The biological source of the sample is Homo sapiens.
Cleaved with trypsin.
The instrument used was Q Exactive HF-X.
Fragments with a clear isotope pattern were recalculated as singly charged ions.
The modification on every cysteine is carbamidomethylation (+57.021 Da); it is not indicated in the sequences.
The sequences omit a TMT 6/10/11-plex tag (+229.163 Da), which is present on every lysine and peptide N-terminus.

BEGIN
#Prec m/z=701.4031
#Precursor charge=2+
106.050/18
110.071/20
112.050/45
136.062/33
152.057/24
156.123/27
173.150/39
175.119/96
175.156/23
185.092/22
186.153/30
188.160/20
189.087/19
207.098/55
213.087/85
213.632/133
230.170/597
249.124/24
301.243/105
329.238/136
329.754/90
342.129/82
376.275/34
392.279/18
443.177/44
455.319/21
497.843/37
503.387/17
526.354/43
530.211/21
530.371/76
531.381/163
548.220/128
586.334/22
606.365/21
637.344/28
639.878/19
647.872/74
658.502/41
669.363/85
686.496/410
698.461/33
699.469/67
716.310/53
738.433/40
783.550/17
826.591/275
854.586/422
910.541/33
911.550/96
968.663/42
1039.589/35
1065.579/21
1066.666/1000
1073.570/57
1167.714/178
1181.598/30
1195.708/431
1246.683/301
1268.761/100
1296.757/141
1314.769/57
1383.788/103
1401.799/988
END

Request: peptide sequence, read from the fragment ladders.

Neutral precursor mass: 1400.792 Da, from m/z 701.4031 at charge 2+.

From the C-terminus, the y series, with water plus one proton (19.018) as its origin:
y1 106.050: +87.032 = S
y2 207.098: +101.048 = T
y(n) 548.220: +341.122 = residues left unassigned
y(n) 716.310: +168.090 = a gap that fits A + P (order open)
y(n) 1073.570: +357.260 = K(+229.16)
Step from the final y ion to the whole peptide (MH+): 328.23 = V with the terminal +229.16

Take a proton (1.007) as the start and read the b series from the N-terminus:
b1 329.238: +328.231 = V with the terminal +229.16
b2 686.496: +357.258 = K(+229.16)
b3 783.550: +97.054 = P
b4 854.586: +71.036 = A
b6 1066.666: +212.080 = a gap that fits D + P (order open)
b7 1195.708: +129.042 = E
b8 1296.757: +101.049 = T
What is left from the last b ion to MH+ less water: 87.03 = S

Combined: VKPA[212.080 Da]ETS. These steps give only the mass of each gap.

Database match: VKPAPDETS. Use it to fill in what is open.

212.080 = PD (calculated 212.080)
Whole peptide: calculated 1400.792 Da, measured 1400.792.

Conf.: 99%
What each peak is:
106.050  y1
185.092  int. PD-CO
189.087  y2-H2O
207.098  y2
213.087  int. PD
230.170  whole tag
301.243  a1
329.238  b1
342.129  int. PDE
443.177  int. PDET
455.319  int. KP
526.354  int. KPA
530.211  y5-H2O
548.220  y5
639.878  b8-H2O²⁺
658.502  a2
686.496  b2
716.310  y7
783.550  b3
826.591  a4
854.586  b4
1066.666  b6
1073.570  y8
1167.714  a7
1195.708  b7
1268.761  a8
1296.757  b8
1401.799  parent